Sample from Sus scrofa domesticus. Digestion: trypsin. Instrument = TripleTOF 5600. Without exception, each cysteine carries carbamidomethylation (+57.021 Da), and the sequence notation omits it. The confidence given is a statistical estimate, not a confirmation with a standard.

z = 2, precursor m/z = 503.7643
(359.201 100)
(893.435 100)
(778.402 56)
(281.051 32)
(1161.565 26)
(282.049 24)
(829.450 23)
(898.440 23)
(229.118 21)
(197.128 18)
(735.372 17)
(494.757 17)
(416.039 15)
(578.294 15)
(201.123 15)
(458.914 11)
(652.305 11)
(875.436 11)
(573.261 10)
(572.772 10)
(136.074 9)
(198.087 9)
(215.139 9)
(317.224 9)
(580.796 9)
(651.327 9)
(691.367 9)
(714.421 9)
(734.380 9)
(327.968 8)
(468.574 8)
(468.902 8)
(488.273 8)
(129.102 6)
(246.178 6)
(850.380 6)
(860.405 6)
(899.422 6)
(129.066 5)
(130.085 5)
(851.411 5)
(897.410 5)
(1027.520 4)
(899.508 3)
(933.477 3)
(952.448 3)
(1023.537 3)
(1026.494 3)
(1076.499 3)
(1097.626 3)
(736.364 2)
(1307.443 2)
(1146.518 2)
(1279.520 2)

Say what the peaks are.
246.178 (y2 +VK) | 317.224 (y3 +A) | 578.294 (y5 +M[Oxidation]N) | 691.367 (y6 +L) | 778.402 (y7 +S) | 893.435 (y8 +D) | 229.118 (b2 +ID) | 860.405 (b8) | 129.102 (y1-H2O) | 130.085 (y1-NH3) | 875.436 (y8-H2O) | 201.123 (a2) | 494.757 (precursor-H2O^2)

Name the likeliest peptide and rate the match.
IDSLM[Oxidation]NAVK, 99%

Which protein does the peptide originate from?
Outer dense fiber protein 2 (ODF2, A0A8D1AI12), residues 80 to 88.

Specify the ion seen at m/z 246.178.
Ion: y2. m/z: 246.178. Corresponds to the last 2 residues (VK), charge 1+.

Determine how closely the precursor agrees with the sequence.
Calc. m/z 503.7655, error -2.4 ppm.